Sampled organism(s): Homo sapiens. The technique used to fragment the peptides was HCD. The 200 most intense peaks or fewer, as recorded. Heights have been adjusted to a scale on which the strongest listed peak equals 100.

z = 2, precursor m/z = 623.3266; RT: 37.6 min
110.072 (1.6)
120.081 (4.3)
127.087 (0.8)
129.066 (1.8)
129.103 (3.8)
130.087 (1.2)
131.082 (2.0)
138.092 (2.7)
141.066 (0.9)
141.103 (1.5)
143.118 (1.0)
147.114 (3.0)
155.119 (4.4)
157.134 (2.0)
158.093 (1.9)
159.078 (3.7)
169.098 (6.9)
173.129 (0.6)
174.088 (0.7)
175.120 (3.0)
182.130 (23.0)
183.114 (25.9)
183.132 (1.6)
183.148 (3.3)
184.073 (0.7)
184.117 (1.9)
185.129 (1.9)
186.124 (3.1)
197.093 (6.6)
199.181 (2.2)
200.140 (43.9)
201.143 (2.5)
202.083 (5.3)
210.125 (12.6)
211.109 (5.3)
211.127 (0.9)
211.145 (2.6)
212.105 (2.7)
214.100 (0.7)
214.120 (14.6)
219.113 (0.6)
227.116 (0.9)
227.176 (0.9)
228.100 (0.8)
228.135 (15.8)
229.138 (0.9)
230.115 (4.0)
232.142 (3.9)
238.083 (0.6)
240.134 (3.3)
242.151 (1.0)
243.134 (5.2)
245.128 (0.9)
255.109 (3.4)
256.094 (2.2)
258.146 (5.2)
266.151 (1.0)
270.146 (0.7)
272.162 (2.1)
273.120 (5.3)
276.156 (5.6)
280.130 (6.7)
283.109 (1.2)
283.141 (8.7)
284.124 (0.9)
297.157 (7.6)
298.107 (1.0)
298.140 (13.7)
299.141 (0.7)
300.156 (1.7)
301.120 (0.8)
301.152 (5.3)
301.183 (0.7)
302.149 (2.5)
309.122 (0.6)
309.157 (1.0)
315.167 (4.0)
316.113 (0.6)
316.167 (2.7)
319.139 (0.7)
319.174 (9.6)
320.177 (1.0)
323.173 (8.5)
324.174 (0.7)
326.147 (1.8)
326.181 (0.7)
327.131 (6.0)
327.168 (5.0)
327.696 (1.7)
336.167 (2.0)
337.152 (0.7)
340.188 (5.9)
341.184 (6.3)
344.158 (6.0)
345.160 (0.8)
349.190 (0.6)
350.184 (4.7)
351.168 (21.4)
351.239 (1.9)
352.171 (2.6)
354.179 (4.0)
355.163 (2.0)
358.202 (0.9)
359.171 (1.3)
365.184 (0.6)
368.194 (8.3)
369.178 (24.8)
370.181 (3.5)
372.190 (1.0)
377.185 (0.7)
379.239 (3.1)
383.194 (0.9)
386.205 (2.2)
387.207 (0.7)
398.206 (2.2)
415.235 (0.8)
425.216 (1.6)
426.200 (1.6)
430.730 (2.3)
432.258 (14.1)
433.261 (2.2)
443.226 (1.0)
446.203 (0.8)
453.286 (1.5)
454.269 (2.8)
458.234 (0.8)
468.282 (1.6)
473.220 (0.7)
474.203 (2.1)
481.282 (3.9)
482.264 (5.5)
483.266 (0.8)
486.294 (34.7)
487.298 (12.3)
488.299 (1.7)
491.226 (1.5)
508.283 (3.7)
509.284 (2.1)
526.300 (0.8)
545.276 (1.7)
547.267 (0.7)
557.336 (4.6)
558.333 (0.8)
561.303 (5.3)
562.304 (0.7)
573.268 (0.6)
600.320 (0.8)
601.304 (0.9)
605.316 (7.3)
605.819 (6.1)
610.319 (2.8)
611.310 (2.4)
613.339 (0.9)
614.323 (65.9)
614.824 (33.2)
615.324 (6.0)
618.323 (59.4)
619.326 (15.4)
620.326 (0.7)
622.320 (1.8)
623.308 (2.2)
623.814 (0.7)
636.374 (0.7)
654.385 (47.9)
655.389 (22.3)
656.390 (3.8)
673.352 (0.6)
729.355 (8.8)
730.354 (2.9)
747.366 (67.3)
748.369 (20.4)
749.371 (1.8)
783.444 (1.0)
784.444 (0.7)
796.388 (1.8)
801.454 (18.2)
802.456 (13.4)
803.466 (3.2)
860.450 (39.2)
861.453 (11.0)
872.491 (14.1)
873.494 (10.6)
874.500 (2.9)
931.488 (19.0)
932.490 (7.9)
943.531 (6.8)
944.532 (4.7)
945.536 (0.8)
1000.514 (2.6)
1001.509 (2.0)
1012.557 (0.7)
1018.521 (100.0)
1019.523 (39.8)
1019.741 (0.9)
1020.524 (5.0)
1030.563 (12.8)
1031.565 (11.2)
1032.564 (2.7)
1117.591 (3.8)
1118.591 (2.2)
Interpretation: QVSALEGELSGR
Confidence: high
PTMs: none
Calculated mass: 1244.6361 Da
Bonds covered: 11 of 11
Taxon: Homo sapiens
Observed mass: 1244.639 Da
Order not fixed by the main ion series: none
Ions assigned: int(SA-CO) at 131.082, int(SA-H2O) at 141.066, int(AL-CO) at 157.134, y1-NH3 at 158.093, int(SA) at 159.078, y1 at 175.120, int(AL) at 185.129, a2 at 200.140, a2 iso1 at 201.143, b2-H2O at 210.125, b2-NH3 at 211.109, b2-H2O iso1 at 211.127, b2 at 228.135, b2 iso1 at 229.138, y2 at 232.142, int(VSA-H2O) at 240.134, int(LE) at 243.134, int(VSA) at 258.146, int(SAL) at 272.162, b3-H2O at 297.157, int(EGE-H2O) at 298.107, b3-NH3 at 298.140, b3-NH3 iso1 at 299.141, int(LEG) at 300.156, y6-NH3++ at 301.152, y3-NH3 at 302.149, b3 at 315.167, int(EGE) at 316.113, y3 at 319.174, y3 iso1 at 320.177, y7-H2O++ at 365.184, b4-H2O at 368.194, b4-NH3 at 369.178, b4-NH3 iso1 at 370.181, b4 at 386.205, b4 iso1 at 387.207, y4-NH3 at 415.235, y8++ at 430.730, y4 at 432.258, y4 iso1 at 433.261, b5-H2O at 481.282, b5-NH3 at 482.264, b5-NH3 iso1 at 483.266, y5 at 561.303, y5 iso1 at 562.304, b6-H2O at 610.319, b6-NH3 at 611.310, precursor-H2O++ at 614.323, precursor-H2O++ iso1 at 614.824, precursor-H2O++ iso2 at 615.324, y6 at 618.323, y6 iso1 at 619.326, y6 iso2 at 620.326, y7-H2O at 729.355, y7-H2O iso1 at 730.354, y7 at 747.366, y7 iso1 at 748.369, y7 iso2 at 749.371, b8-H2O at 796.388, y8 at 860.450, y8 iso1 at 861.453, y9 at 931.488, y9 iso1 at 932.490, y10-H2O at 1000.514, y10-H2O iso1 at 1001.509, y10 at 1018.521, y10 iso1 at 1019.523, y10 iso2 at 1020.524, y11 at 1117.591, y11 iso1 at 1118.591